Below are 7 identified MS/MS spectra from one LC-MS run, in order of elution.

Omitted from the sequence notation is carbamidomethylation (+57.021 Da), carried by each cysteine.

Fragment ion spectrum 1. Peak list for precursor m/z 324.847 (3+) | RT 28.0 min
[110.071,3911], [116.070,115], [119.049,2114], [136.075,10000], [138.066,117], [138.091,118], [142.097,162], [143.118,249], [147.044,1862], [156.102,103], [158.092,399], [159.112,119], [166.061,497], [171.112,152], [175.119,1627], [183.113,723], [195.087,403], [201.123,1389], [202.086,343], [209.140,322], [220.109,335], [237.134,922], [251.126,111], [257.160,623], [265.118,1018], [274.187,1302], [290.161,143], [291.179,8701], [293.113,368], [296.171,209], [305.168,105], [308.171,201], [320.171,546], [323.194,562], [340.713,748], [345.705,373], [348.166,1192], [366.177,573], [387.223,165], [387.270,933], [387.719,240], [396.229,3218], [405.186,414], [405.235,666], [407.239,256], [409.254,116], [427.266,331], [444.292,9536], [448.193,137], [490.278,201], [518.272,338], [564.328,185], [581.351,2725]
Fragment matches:
- 175.119: y1 +R
- 274.187: y2 +V
- 387.270: y3 +I
- 444.292: y4 +G
- 581.351: y5 +H
- 291.179: y5^2
- 340.713: y6^2 +V
- 405.235: y7^2 +E
- 293.113: b2 +YE
- 158.092: y1-NH3
- 257.160: y2-NH3
- 427.266: y4-NH3
- 564.328: y5-NH3
- 396.229: y7-H2O^2
- 265.118: a2
- 143.118: internal-GI-CO
- 171.112: internal-GI
- 195.087: internal-HG
- 209.140: internal-VH-CO
- 237.134: internal-VH
- 308.171: internal-HGI
- 348.166: internal-EVH-H2O
- 366.177: internal-EVH
- 407.239: internal-VHGI
- 110.071: immonium H
- 136.075: immonium Y
ID: YEVHGIVR
Certainty: 99%
Modified residues: none; Explained intensity: 81%; Protein: GDP-mannose 4,6 dehydratase (GMDS, O60547); Residues: 48-55; Residues the ladder does not order: none

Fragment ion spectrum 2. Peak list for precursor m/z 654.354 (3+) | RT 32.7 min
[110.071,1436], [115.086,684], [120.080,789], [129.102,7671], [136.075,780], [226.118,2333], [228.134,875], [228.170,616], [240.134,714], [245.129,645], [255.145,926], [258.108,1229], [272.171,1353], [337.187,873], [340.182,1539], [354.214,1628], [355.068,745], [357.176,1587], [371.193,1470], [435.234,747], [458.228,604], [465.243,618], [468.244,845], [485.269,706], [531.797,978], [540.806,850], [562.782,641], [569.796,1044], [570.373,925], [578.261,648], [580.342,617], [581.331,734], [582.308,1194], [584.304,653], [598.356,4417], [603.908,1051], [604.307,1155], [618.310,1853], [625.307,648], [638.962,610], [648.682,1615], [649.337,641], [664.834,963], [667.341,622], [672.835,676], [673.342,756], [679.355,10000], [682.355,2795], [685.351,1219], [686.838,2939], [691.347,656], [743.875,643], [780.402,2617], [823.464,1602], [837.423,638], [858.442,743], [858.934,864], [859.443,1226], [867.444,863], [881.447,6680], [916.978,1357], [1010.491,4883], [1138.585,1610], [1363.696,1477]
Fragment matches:
- 272.171: y2 +PR
- 435.234: y3 +Y
- 679.355: y5 +PF
- 340.182: y5^2
- 780.402: y6 +T
- 881.447: y7 +T
- 1010.491: y8 +E
- 1138.585: y9 +K
- 569.796: y9^2
- 1363.696: y11 +PQ
- 682.355: y11^2
- 867.444: y14^2 +QEI
- 916.978: y15^2 +V
- 228.170: b2 +KV
- 485.269: b4 +QE
- 598.356: b5 +I
- 823.464: b7 +PQ
- 540.806: b9^2 +KE
- 255.145: y2-NH3
- 625.307: y10-NH3^2
- 673.342: y11-H2O^2
- 858.442: y14-H2O^2
- 858.934: y14-NH3^2
- 468.244: b4-NH3
- 580.342: b5-H2O
- 581.331: b5-NH3
- 531.797: b9-H2O^2
- 648.682: prec-NH3^3
- 226.118: internal-PQ
- 228.134: internal-VQ
- 245.129: internal-PF
- 258.108: internal-QE
- 354.214: internal-PQK
- 357.176: internal-VQE
- 371.193: internal-QEI
- 584.304: internal-PQKET
- 685.351: internal-PQKETT
- 120.080: immonium F
- 136.075: immonium Y
- 859.443: y14-NH3^2 iso1
ID: KVQEIPQKETTPFYPR
Certainty: 99%
Modified residues: none; Explained intensity: 70%; Protein: GDP-mannose 4,6 dehydratase (GMDS, O60547); Residues: 161-176; Residues the ladder does not order: Q3-E4, P6-Q7, P12-F13, P15-R16

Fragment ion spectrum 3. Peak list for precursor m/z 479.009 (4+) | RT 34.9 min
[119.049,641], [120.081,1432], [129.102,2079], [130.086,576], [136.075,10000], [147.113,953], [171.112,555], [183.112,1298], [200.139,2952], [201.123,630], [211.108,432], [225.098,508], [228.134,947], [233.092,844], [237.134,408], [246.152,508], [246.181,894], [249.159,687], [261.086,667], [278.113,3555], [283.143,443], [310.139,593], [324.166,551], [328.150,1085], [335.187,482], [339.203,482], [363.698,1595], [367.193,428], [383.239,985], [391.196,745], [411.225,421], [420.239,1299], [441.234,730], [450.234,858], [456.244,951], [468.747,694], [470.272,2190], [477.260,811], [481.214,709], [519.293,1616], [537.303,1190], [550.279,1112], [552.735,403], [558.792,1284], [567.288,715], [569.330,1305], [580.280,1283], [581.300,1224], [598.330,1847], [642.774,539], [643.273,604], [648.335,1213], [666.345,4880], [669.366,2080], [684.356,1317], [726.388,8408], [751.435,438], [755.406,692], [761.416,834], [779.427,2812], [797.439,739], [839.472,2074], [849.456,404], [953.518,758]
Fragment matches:
- 147.113: y1 +K
- 246.181: y2 +V
- 383.239: y3 +H
- 470.272: y4 +S
- 598.330: y5 +Q
- 669.366: y6 +A
- 335.187: y6^2
- 726.388: y7 +G
- 363.698: y7^2
- 839.472: y8 +L
- 420.239: y8^2
- 953.518: y9 +N
- 477.260: y9^2
- 558.792: y10^2 +Y
- 684.356: b6
- 797.439: b7 +I
- 129.102: y1-H2O
- 130.086: y1-NH3
- 581.300: y5-NH3
- 468.747: y9-NH3^2
- 550.279: y10-NH3^2
- 211.108: b2-H2O
- 339.203: b3-H2O
- 537.303: b5-H2O
- 666.345: b6-H2O
- 779.427: b7-H2O
- 201.123: a2
- 171.112: internal-LG
- 200.139: internal-NL-CO
- 225.098: internal-SH
- 228.134: internal-NL
- 237.134: internal-HV
- 278.113: internal-YN
- 310.139: internal-PTE-H2O
- 324.166: internal-SHV
- 328.150: internal-PTE
- 391.196: internal-IYN
- 441.234: internal-PTEI
- 456.244: internal-KPTE
- 136.075: immonium Y
ID: EVKPTEIYNLGAQSHVK
Certainty: 99%
Modified residues: none; Explained intensity: 78%; Protein: GDP-mannose 4,6 dehydratase (GMDS, O60547); Residues: 99-115; Residues the ladder does not order: E1-E6

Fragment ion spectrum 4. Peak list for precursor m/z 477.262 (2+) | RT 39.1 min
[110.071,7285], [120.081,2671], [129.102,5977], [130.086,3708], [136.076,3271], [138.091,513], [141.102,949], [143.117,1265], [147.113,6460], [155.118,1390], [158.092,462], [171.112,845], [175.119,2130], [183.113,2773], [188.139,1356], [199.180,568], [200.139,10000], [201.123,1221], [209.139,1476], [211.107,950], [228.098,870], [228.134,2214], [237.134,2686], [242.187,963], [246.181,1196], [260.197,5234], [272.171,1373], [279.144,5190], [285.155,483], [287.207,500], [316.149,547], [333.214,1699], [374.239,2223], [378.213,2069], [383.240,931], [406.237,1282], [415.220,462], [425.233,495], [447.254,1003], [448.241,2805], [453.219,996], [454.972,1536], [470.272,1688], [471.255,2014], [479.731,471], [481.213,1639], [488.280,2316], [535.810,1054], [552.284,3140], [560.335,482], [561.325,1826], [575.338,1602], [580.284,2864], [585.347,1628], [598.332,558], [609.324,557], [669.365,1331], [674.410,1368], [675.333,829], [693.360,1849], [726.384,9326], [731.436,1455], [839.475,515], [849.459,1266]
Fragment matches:
- 147.113: y1 +K
- 246.181: y2 +V
- 383.240: y3 +H
- 470.272: y4 +S
- 598.332: y5 +Q
- 669.365: y6 +A
- 726.384: y7 +G
- 839.475: y8 +L
- 228.134: b2 +NL
- 285.155: b3 +G
- 129.102: y1-H2O
- 130.086: y1-NH3
- 211.107: b2-NH3
- 200.139: a2
- 110.071: immonium H
ID: NLGAQSHVK
Certainty: 99%
Modified residues: none; Explained intensity: 40%; Protein: GDP-mannose 4,6 dehydratase (GMDS, O60547); Residues: 107-115; Residues the ladder does not order: none

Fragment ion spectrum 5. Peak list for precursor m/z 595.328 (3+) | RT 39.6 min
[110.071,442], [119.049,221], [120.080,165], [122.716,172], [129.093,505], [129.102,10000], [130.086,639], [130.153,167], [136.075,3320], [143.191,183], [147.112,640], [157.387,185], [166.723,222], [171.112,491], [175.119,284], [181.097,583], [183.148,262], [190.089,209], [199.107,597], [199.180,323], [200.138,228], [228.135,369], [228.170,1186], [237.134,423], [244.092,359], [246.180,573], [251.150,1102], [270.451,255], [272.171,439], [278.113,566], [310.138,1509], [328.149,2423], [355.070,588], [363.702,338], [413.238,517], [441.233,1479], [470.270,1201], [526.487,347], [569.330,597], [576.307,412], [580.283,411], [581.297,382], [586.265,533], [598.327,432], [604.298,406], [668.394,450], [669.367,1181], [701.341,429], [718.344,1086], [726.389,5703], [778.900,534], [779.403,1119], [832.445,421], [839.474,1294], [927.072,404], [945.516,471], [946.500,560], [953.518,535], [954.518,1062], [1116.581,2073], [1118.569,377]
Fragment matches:
- 147.112: y1 +K
- 246.180: y2 +V
- 470.270: y4 +SH
- 598.327: y5 +Q
- 669.367: y6 +A
- 726.389: y7 +G
- 363.702: y7^2
- 839.474: y8 +L
- 953.518: y9 +N
- 1116.581: y10 +Y
- 778.900: y14^2
- 228.170: b2 +VK
- 668.394: b6
- 945.516: b8 +YN
- 129.102: y1-H2O
- 130.086: y1-NH3
- 581.297: y5-NH3
- 310.138: internal-PTE-H2O
- 328.149: internal-PTE
- 441.233: internal-PTEI
- 604.298: internal-PTEIY
- 718.344: internal-PTEIYN
- 110.071: immonium H
- 136.075: immonium Y
ID: VKPTEIYNLGAQSHVK
Certainty: 99%
Modified residues: none; Explained intensity: 70%; Protein: GDP-mannose 4,6 dehydratase (GMDS, O60547); Residues: 100-115; Residues the ladder does not order: V1-K2, P3-I6, S13-H14

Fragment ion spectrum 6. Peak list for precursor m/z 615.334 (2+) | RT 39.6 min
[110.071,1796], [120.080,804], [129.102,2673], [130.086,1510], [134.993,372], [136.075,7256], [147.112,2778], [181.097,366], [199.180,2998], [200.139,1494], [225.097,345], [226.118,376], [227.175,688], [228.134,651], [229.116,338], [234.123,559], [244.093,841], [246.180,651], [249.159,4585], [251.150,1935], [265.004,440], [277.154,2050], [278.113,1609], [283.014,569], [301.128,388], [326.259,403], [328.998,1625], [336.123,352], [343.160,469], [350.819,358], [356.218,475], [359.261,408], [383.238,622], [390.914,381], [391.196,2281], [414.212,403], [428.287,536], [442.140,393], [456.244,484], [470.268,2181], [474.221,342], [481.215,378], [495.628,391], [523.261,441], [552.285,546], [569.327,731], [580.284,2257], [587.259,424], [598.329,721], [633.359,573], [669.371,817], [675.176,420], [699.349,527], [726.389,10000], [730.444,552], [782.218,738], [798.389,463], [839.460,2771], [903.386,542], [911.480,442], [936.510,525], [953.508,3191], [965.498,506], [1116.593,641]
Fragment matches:
- 147.112: y1 +K
- 246.180: y2 +V
- 383.238: y3 +H
- 470.268: y4 +S
- 598.329: y5 +Q
- 669.371: y6 +A
- 726.389: y7 +G
- 839.460: y8 +L
- 953.508: y9 +N
- 1116.593: y10 +Y
- 277.154: b2 +IY
- 391.196: b3 +N
- 129.102: y1-H2O
- 130.086: y1-NH3
- 249.159: a2
- 200.139: internal-NL-CO
- 225.097: internal-SH
- 228.134: internal-NL
- 278.113: internal-YN
- 110.071: immonium H
- 136.075: immonium Y
ID: IYNLGAQSHVK
Certainty: 99%
Modified residues: none; Explained intensity: 65%; Protein: GDP-mannose 4,6 dehydratase (GMDS, O60547); Residues: 105-115; Residues the ladder does not order: none

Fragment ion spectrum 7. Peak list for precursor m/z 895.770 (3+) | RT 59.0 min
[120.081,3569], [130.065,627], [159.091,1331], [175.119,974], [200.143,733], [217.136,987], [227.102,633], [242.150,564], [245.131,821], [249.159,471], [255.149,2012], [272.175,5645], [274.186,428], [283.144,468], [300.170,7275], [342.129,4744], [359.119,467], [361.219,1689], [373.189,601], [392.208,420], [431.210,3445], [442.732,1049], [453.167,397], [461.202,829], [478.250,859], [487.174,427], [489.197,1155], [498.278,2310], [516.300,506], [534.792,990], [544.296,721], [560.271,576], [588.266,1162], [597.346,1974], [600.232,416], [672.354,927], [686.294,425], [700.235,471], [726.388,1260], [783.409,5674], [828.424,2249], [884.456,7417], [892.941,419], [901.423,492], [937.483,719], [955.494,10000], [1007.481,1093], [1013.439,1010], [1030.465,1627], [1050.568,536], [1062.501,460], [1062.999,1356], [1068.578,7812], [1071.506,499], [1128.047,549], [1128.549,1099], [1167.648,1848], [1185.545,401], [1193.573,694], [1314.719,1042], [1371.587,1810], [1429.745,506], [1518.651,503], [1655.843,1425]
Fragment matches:
- 175.119: y1 +R
- 274.186: y2 +V
- 361.219: y3 +S
- 498.278: y4 +H
- 597.346: y5 +V
- 726.388: y6 +E
- 783.409: y7 +G
- 392.208: y7^2
- 884.456: y8 +T
- 442.732: y8^2
- 955.494: y9 +A
- 478.250: y9^2
- 1068.578: y10 +I
- 534.792: y10^2
- 1167.648: y11 +V
- 1314.719: y12 +F
- 1429.745: y13 +D
- 1655.843: y15 +PE
- 828.424: y15^2
- 892.941: y16^2 +E
- 1007.481: y18^2 +ND
- 1071.506: y19^2 +Q
- 1128.047: y20^2 +L
- 1193.573: y21^2 +M
- 300.170: b2 +WL
- 431.210: b3 +M
- 544.296: b4 +L
- 672.354: b5 +Q
- 901.423: b7 +ND
- 1030.465: b8 +E
- 1371.587: b11 +PED
- 1518.651: b12 +F
- 937.483: y9-H2O
- 1050.568: y10-H2O
- 1062.501: y19-H2O^2
- 1062.999: y19-NH3^2
- 1013.439: b8-NH3
- 272.175: a2
- 516.300: a4
- 217.136: internal-LM-CO
- 227.102: internal-EP
- 242.150: internal-LQ
- 245.131: internal-LM
- 342.129: internal-DEP
- 359.119: internal-NDE
- 373.189: internal-MLQ
- 487.174: internal-QNDE
- 489.197: internal-PEDF
- 588.266: internal-PEDFV
- 120.081: immonium F
- 159.091: immonium W
- 1128.549: y20^2 iso1
ID: WLMLQNDEPEDFVIATGEVHSVR
Certainty: 99%
Modified residues: none; Explained intensity: 93%; Protein: GDP-mannose 4,6 dehydratase (GMDS, O60547); Residues: 260-282; Residues the ladder does not order: W1-L2, N6-D7, P9-E10

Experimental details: Biological source: Homo sapiens. The technique used to fragment the peptides was HCD.